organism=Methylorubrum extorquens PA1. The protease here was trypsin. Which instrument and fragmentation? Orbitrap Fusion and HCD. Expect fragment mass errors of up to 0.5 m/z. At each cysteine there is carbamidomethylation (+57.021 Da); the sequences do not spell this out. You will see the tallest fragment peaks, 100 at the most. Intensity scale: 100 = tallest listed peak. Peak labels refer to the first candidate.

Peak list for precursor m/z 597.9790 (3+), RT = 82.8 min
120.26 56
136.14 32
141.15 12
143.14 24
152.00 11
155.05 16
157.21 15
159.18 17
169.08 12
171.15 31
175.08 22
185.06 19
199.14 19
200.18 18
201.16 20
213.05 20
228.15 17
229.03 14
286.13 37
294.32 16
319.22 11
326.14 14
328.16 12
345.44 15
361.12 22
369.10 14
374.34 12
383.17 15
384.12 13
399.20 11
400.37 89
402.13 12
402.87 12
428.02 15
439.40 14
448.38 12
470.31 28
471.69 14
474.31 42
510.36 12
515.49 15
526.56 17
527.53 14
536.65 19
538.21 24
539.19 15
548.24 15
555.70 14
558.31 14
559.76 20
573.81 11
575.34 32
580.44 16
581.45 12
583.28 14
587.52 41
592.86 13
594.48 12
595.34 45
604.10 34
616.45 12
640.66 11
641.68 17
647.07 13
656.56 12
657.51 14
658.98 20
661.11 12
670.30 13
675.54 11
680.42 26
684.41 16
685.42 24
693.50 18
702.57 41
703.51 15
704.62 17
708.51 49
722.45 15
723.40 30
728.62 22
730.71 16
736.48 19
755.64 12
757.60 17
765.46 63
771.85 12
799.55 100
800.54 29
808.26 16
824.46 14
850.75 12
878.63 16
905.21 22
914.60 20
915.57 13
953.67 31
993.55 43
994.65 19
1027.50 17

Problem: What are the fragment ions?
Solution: 136.14 = imm Y, 157.21 = y1-18, 159.18 = imm W, 383.17 = b7^2, 400.37 = y6^2, 474.31 = y3, 587.52 = y4, 595.34 = b5, 685.42 = y5-17, 702.57 = y5, 703.51 = y5 iso1, 708.51 = y12^2 or b6, 765.46 = b7, 799.55 = y6, 800.54 = y6 iso1, 914.60 = y7, 915.57 = y7 iso1, 993.55 = b9, 994.65 = b9 iso1

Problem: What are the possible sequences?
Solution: GRYSMIGLDPDLIWR
Posterior probability: 99%
Also possible: none close

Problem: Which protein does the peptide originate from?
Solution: Anthranilate synthase component 1 (trpE, A0AAX3WET3), residues 60 to 74.